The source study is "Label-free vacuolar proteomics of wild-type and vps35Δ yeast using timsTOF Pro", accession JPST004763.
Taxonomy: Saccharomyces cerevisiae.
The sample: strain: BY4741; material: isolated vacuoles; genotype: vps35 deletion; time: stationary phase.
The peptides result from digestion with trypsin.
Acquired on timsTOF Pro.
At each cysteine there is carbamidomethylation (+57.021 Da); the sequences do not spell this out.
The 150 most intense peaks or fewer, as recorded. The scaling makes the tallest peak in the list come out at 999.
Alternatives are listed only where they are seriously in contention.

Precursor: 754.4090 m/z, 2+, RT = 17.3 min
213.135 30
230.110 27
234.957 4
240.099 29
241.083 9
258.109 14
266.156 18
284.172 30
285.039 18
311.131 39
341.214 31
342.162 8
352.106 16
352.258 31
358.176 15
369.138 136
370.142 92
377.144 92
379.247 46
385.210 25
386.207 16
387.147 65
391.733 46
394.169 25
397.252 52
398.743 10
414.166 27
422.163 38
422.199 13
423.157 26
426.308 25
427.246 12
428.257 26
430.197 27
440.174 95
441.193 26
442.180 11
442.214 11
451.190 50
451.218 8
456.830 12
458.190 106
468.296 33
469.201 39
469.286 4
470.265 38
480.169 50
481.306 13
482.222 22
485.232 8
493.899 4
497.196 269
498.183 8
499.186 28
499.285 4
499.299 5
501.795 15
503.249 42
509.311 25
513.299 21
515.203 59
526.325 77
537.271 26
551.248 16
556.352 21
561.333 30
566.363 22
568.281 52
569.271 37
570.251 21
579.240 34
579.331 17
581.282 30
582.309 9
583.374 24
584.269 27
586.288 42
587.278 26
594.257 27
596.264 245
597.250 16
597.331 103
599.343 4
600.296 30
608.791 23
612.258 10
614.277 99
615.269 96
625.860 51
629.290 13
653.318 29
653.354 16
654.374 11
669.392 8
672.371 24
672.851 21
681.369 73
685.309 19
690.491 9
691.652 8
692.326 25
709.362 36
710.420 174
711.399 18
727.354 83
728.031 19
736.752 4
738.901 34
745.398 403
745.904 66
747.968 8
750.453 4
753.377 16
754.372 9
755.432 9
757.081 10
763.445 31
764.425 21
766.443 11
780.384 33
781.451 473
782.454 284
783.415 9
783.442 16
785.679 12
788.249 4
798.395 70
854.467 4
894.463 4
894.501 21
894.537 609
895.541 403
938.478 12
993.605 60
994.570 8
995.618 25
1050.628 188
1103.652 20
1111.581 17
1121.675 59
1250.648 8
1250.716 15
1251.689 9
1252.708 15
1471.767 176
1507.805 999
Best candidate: EQEAGVLALEALHK
Reliability: confident
Molecular formula: C66H110N18O22; Matched intensity: 70%; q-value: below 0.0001; Protein: TATA-binding protein-associated factor MOT1 (MOT1, P32333); Organism: Saccharomyces cerevisiae; Neutral mass: 1506.803 Da
Annotated peaks: 284.172 (y2), 397.252 (y3), 468.296 (y4), 597.331 (y5), 710.420 (y6), 781.451 (y7), 894.537 (y8), 993.605 (y9), 1050.628 (y10), 1121.675 (y11), 561.333 (y11++), 1250.716 (y12), 625.860 (y12++), 258.109 (b2), 387.147 (b3), 458.190 (b4), 515.203 (b5), 614.277 (b6), 727.354 (b7), 798.395 (b8), 1111.581 (b11), 681.369 (b13++), 379.247 (y3-H2O), 579.331 (y5-H2O), 763.445 (y7-H2O), 764.425 (y7-NH3), 1103.652 (y11-H2O), 240.099 (b2-H2O), 241.083 (b2-NH3), 369.138 (b3-H2O), 440.174 (b4-H2O), 497.196 (b5-H2O), 498.183 (b5-NH3), 596.264 (b6-H2O), 597.250 (b6-NH3), 709.362 (b7-H2O), 780.384 (b8-H2O), 894.463 (b9-NH3), 672.851 (b13-NH3++), 230.110 (a2), 745.398 (prec-H2O++), 1507.805 (prec), 385.210 (internal ALEA), 745.904 (prec-H2O++ isotope), 782.454 (y7 isotope), 895.541 (y8 isotope)